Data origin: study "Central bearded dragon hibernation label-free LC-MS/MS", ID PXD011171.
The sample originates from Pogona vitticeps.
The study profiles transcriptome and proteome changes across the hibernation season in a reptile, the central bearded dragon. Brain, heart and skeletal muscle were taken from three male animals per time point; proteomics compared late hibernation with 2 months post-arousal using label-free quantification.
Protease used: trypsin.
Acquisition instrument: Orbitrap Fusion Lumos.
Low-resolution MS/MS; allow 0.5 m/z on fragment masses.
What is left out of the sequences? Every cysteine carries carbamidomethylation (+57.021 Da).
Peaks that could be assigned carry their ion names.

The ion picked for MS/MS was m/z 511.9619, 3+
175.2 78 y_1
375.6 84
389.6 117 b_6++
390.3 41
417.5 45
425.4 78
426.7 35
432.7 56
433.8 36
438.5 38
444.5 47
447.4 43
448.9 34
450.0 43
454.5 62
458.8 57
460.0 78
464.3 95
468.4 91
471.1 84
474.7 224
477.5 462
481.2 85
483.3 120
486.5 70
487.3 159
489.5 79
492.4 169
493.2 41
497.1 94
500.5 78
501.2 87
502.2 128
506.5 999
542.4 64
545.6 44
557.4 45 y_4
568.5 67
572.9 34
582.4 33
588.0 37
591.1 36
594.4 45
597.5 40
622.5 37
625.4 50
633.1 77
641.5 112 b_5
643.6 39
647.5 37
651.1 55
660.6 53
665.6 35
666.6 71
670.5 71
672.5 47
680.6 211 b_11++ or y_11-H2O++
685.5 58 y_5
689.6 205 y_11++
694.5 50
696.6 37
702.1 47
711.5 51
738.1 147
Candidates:
#1 RLEQNHAQLLRR	99%
Mods: none | Chemical formula: C64H112N26O18 | Theoretical neutral mass: 1532.8648 Da | Error: -0.6 ppm | Matched intensity: 14% | Cleavages seen: 6 of 11 | Observed mass: 1532.864 Da